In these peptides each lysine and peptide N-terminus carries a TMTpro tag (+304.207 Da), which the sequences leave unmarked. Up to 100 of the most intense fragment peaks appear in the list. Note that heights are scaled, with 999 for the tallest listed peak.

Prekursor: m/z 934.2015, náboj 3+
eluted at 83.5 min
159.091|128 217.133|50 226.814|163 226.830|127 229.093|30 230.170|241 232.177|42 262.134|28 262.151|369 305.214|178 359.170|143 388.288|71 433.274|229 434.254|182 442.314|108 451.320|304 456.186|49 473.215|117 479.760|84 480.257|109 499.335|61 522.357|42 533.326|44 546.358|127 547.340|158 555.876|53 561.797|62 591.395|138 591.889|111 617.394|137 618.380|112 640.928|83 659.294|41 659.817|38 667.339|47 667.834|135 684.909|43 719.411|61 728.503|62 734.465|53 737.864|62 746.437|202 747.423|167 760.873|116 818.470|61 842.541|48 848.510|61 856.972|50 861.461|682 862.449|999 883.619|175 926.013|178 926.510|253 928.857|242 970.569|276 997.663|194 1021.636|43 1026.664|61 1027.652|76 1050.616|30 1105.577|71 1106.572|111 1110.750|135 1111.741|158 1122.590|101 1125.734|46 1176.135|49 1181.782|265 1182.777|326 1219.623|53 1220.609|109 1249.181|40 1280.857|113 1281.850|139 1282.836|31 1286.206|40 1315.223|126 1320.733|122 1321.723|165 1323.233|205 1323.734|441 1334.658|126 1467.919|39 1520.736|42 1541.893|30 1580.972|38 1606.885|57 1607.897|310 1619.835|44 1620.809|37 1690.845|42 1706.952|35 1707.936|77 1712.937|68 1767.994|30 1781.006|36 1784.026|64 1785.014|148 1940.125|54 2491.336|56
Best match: QLAEDPFN(+0.98)NWVALNKK
Estimated confidence: leaning, 75%
Competing matches: QLAEDPFNN(+0.98)WVALNKK [doubtful, 20%]
Same sequence; the site is what is uncertain.
Measured neutral mass: 2799.583 Da
Matched peaks, taking the likeliest candidate: y1 451.32, y2 883.62, y2++ 442.31, y3 997.66, y3++ 499.34, y4 1110.75, y4++ 555.88, y5 1181.78, y5++ 591.40, y6 1280.86, y6++ 640.93, y8 1580.97, y9++ 848.51, y11 1940.13, y11++ 970.57, b1 433.27, b2 546.36, b3 617.39, b4 746.44, b5 861.46, b7 1105.58, b8 1220.61, b9 1334.66, b10 1520.74, b12 1690.85, y15-NH3++ 1176.14, imm W 159.09, cleaved tag 305.21, y5 M+1 1182.78, y6 M+1 1281.85

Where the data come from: Cleaved with trypsin. Measurements were performed with Orbitrap Fusion Lumos as the instrument.